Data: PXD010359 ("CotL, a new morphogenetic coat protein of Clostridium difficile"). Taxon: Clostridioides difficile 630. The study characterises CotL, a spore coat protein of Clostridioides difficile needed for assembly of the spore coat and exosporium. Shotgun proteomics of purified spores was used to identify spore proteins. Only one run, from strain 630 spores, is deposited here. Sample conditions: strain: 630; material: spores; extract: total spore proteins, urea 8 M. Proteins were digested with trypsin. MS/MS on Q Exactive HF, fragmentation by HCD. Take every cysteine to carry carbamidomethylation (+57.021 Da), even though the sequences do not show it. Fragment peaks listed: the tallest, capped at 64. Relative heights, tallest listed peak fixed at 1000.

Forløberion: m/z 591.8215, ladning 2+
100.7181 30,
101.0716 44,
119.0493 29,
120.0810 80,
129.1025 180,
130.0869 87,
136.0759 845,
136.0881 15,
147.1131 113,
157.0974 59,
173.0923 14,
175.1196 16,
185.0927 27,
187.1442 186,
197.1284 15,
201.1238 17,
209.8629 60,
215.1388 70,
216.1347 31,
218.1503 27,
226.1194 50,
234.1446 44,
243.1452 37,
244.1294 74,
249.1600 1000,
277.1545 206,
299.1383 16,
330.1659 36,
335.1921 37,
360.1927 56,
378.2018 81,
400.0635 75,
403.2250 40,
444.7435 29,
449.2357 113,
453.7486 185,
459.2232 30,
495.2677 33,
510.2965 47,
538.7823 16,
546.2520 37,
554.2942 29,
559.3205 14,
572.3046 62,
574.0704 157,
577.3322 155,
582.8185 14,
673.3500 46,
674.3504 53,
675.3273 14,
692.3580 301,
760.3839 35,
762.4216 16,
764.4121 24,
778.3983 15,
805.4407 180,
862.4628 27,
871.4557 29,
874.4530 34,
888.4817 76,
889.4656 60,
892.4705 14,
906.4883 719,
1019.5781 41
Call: YITIDKNTSK
Assignment confidence: very high
Not ruled out: -
Modifications: none | Chemical formula: C52H87N13O18 | Calculated monoisotopic mass: 1181.6292 Da | Matched intensity: 82% | Source protein: Transcriptional regulator, IclR family (CD630_30050, Q184J6) | Residues: 54-63 | Species: Clostridioides difficile | Order not fixed by the main ion series: none
Marked peaks: [(249.1600, "a2+"), (136.0759, "Y immonium"), (906.4883, "y8+"), (692.3580, "y6+"), (277.1545, "b2+"), (187.1442, "int. IT-CO"), (453.7486, "y8++"), (129.1025, "y1-H2O+"), (805.4407, "y7+"), (577.3322, "y5+"), (449.2357, "y4+"), (147.1131, "y1+"), (130.0869, "y1-NH3+"), (378.2018, "b3+"), (888.4817, "y8-H2O+"), (244.1294, "int. DK"), (215.1388, "int. IT"), (889.4656, "y8-NH3+"), (360.1927, "b3-H2O+"), (674.3504, "y6-H2O+"), (510.2965, "y9++"), (234.1446, "y2+"), (1019.5781, "y9+"), (403.2250, "y7++"), (335.1921, "y3+"), (243.1452, "int. KN"), (330.1659, "int. TID"), (216.1347, "y2-H2O+"), (459.2232, "int. DKNT"), (444.7435, "y8-H2O++"), (197.1284, "int. IT-H2O"), (582.8185, "precursor-H2O++"), (559.3205, "y5-H2O+"), (675.3273, "y6-NH3+")]